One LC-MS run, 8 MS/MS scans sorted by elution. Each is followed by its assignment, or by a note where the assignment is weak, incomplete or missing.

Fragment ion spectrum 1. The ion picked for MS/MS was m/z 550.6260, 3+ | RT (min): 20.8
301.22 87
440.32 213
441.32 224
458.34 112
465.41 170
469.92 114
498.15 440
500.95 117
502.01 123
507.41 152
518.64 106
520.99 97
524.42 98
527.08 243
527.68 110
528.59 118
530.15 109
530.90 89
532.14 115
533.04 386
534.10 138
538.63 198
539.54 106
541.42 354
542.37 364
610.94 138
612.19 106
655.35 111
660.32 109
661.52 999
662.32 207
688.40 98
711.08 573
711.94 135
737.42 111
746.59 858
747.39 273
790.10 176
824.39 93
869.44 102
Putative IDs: no reliable match

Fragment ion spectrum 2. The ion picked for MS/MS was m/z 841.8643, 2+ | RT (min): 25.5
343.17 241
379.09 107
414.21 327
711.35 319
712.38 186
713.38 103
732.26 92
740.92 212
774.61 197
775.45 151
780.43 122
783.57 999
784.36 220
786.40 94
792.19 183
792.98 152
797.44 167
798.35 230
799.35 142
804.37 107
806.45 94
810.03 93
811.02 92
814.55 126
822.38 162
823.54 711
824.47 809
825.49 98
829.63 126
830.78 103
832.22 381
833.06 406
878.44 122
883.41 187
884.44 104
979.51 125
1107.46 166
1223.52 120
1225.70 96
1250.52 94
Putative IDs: no confident match

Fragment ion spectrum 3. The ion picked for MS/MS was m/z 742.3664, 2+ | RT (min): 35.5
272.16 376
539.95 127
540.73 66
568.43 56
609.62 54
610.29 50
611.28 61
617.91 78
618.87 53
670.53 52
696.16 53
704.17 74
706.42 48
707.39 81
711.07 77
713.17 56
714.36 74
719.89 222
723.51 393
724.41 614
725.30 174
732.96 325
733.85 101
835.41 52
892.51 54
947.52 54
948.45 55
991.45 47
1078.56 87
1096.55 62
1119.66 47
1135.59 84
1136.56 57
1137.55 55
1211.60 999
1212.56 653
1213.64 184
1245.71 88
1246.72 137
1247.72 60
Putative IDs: not identified

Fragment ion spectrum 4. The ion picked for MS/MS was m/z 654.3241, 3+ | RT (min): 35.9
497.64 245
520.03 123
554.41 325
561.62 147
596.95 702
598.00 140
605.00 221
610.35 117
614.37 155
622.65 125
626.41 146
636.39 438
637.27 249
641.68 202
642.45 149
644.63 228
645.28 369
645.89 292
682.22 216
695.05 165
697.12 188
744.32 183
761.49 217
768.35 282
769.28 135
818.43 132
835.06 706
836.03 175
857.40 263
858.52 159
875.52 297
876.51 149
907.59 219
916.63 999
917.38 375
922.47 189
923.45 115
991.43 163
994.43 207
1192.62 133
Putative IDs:
1) KYFEAEPGYGGFVRPDK via the M+1 peak | 90%
Explained intensity: 47%
What each peak is: 520.03 is y9++, 596.95 is y11++, 614.37 is y5, 697.12 is y13++, 761.49 is y6 or y14++, 768.35 is b6, 769.28 is b6 iso1, 818.43 is y7, 835.06 is y15++, 875.52 is y8, 876.51 is y8 iso1, 907.59 is b16++ or y16-H2O++, 916.63 is y16++, 922.47 is b8, 923.45 is b8 iso1, 1192.62 is y11

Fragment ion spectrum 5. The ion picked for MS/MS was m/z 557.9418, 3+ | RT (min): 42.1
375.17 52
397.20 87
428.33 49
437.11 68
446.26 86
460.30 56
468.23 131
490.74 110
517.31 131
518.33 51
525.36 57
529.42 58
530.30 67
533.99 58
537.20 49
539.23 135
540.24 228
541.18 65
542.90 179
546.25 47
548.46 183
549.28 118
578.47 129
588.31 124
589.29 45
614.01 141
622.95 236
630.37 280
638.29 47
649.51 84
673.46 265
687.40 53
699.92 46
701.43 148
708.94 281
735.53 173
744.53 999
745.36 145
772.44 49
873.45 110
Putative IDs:
1) ALAATGEWHVVMAC(+57.02)R | 90%
Precursor mass error: +0.9 ppm | Explained intensity: 38%
What each peak is: 428.33 is b5, 537.20 is y4, 622.95 is y10++, 673.46 is y11++, 708.94 is y12++, 735.53 is y6 or y13-H2O++, 744.53 is y13++

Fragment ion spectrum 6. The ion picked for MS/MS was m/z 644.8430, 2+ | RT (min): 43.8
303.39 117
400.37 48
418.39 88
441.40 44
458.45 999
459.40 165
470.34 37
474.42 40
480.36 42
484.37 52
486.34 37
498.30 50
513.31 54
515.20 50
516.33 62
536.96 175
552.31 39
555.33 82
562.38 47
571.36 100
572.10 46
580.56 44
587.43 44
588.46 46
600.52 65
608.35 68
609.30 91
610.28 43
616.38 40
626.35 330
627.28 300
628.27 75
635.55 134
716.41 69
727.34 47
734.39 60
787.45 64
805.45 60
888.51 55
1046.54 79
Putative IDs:
1) LESATAELADLR | 90%
Precursor mass error: +3.4 ppm | Explained intensity: 15% | Taxon: Chlamydomonas reinhardtii
What each peak is: 480.36 is y9++, 484.37 is b5-H2O, 555.33 is b6-H2O, 587.43 is y5, 588.46 is y11++, 635.55 is parent-H2O++, 716.41 is y6, 888.51 is y8, 1046.54 is y10

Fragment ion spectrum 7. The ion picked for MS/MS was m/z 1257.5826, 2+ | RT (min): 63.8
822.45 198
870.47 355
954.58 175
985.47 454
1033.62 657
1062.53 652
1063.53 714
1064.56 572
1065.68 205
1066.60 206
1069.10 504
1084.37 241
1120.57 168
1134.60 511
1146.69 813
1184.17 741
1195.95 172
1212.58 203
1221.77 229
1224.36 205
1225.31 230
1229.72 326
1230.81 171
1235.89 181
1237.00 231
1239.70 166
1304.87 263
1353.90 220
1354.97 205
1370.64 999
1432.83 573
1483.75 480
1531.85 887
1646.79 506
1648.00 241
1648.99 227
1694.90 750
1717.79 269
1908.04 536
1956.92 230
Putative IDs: no reliable match

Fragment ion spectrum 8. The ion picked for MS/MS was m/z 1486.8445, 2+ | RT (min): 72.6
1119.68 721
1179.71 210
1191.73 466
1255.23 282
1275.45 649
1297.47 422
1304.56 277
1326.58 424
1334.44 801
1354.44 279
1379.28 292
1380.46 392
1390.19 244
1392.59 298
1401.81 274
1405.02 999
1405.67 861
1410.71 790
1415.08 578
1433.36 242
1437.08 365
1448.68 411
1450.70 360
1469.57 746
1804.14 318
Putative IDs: unassigned

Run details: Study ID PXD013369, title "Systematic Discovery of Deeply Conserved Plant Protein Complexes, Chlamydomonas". The sample was sourced from Chlamydomonas reinhardtii. Recorded for this sample: run type: fraction series; material: whole cells; fraction: 50. The peptides come from proteins digested with trypsin. Fragmentation was done with CID. Expect fragment mass errors of up to 0.5 m/z.